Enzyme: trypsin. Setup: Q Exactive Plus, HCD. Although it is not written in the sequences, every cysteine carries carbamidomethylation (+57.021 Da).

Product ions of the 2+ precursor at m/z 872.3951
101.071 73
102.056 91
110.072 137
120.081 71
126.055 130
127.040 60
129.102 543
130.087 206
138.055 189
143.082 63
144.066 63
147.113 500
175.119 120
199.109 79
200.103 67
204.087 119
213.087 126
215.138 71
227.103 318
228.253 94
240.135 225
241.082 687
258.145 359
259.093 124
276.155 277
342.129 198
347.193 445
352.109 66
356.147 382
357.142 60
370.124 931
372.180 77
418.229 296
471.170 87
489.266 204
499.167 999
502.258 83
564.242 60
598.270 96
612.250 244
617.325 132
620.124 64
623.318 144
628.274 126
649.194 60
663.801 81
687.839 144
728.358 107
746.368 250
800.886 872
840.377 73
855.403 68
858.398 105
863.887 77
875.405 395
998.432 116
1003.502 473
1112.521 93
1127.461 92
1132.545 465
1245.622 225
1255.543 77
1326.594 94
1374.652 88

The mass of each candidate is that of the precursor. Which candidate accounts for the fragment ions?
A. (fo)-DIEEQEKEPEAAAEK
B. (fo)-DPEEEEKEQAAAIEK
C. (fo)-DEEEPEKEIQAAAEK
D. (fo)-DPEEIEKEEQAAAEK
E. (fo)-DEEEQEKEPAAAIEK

Candidate D: (fo)-DPEEIEKEEQAAAEK. Counting the matched b and y ions gives 10 for A, 10 for B, 13 for C, 24 for D and 3 for E.

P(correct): 85%
Annotated peaks:
  101.071 imm(Q)
  102.056 imm(E)
  129.102 y1-H2O
  130.087 y1-NH3
  143.082 AA internal
  147.113 y1
  199.109 PE-CO internal
  200.103 QA internal
  213.087 a2
  227.103 PE internal
  241.082 b2
  258.145 y2-H2O
  259.093 EE internal
  276.155 y2
  342.129 a3
  347.193 y3
  356.147 PEE internal
  370.124 b3
  418.229 y4
  471.170 a4
  489.266 y5
  499.167 b4
  502.258 y9 2+
  564.242 b9 2+
  598.270 PEEIE internal
  612.250 b5
  617.325 y6
  623.318 y11 2+
  628.274 b10 2+
  687.839 y12 2+
  728.358 y7-H2O
  746.368 y7
  800.886 y14 2+
  863.887 precursor-NH3 2+
  875.405 y8
  998.432 b8
  1003.502 y9
  1127.461 b9
  1132.545 y10
  1245.622 y11
  1255.543 b10